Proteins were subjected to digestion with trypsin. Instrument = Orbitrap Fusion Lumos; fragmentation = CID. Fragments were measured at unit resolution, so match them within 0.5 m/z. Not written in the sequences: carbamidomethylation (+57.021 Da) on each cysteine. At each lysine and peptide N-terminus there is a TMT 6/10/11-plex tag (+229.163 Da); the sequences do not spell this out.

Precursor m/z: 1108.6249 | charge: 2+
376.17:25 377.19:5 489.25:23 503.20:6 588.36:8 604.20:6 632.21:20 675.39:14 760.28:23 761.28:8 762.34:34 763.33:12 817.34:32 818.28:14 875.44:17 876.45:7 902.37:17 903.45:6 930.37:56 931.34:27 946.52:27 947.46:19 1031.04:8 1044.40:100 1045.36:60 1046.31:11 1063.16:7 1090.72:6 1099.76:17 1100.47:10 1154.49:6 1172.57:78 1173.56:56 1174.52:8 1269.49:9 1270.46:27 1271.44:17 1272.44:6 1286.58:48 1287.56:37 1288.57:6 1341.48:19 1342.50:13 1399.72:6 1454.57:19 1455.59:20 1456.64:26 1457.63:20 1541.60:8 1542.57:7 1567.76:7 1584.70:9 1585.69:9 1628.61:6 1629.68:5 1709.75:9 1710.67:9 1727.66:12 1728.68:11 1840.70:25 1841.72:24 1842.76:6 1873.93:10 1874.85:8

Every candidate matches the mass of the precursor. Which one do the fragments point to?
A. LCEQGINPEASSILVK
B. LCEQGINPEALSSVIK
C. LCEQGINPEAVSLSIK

LCEQGINPEALSSVIK, candidate B. b and y ions matched in the spectrum: 20 for A, 26 for B and 20 for C.

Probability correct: 99%
Assigned peaks: 1044.40 b7; 1172.57 y9; 1045.36 b7 isotope; 930.37 b6; 1173.56 y9 isotope; 1286.58 y10; 1287.56 y10 isotope; 762.34 y5; 817.34 b5; 931.34 b6 isotope; 946.52 y7; 1270.46 b9; 1456.64 y12; 376.17 y1; 1840.70 b15; 1841.72 b15 isotope; 760.28 b4; 489.25 y2; 1455.59 b11 isotope; 1457.63 y12 isotope; 632.21 b3; 1454.57 b11; 947.46 y7 isotope; 1341.48 b10; 875.44 y6; 902.37 a6; 1271.44 b9 isotope; 1099.76 precursor-H2O++; 675.39 y4; 818.28 b5 isotope; 1342.50 b10 isotope; 763.33 y5 isotope; 1727.66 b14; 1728.68 b14 isotope; 1873.93 y15; 1100.47 precursor-NH3++; 1585.69 y13 isotope; 1584.70 y13; 1710.67 b14-H2O isotope; 1709.75 b14-H2O; 761.28 b4 isotope; 588.36 y3; 1541.60 b12; 1874.85 y15 isotope; 876.45 y6 isotope; 1567.76 y13-NH3; 1542.57 b12 isotope; 1628.61 b13; 503.20 b2; 1399.72 y11; 604.20 a3; 1154.49 y9-H2O; 1629.68 b13 isotope; 377.19 y1 isotope